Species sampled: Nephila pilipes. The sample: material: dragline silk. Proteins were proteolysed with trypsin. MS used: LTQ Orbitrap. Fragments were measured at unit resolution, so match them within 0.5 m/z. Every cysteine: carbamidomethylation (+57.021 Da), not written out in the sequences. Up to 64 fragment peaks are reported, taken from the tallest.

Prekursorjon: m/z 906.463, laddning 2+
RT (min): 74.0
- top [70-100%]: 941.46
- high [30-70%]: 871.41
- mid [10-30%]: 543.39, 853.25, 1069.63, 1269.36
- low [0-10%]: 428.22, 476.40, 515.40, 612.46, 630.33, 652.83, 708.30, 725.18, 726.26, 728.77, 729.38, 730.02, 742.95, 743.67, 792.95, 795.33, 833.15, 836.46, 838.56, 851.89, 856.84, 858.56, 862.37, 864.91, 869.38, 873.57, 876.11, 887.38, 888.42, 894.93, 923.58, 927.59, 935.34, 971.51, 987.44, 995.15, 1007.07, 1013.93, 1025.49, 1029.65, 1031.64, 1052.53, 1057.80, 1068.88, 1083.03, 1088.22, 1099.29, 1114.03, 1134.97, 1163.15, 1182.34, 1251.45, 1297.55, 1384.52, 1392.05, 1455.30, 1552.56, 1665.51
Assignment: NIEASDLQPDWPSVLK, 0.99
Calculated mass: 1810.9101 Da | Intensity explained: 77% | Bonds covered: 9 of 15 | From protein: SCP domain-containing protein (NPIL_532201, A0A8X6QFI5) | Location: 72-87 | Protein's organism: Nephila pilipes | Order taken from the database: N1-A4, P9-D10, P12-V14
Interpreted peaks: y8 = 941.46, b8 = 871.41, b11 = 1269.36, y5 = 543.39, b8-H2O = 853.25, y9 = 1069.63, b7-NH3 = 726.26, y10 = 1182.34, b7 = 742.95, y6 = 729.38, b7-H2O = 725.18, b14 = 1552.56, b15 = 1665.51, y12 = 1384.52, y11 = 1297.55, b11-H2O = 1251.45, y9-NH3 = 1052.53, b6 = 630.33